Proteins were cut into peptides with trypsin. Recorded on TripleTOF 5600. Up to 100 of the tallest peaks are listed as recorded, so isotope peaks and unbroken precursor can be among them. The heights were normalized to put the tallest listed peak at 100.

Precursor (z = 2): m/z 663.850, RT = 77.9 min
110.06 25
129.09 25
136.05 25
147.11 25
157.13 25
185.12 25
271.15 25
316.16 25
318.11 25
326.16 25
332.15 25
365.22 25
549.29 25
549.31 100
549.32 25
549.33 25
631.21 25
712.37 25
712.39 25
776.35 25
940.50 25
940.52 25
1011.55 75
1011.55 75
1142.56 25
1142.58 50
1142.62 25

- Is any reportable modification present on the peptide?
  No modification to report.

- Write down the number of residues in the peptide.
  Its length is 12 residues.

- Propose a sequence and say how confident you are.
  AIMADLYPSFAK [confident]

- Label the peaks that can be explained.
  y1 147.11 | internal-MAD 318.11 | y3 365.22 | y5 549.31 | y6 712.37 | y8 940.50 | y10 1142.56

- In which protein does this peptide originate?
  Photosystem I P700 chlorophyll a apoprotein A1 (psaA, P12154), residues 248 to 259.

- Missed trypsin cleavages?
  The peptide contains none.

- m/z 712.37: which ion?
  Peak m/z 712.37 -> y6: the last 6 residues (YPSFAK), charge 1+.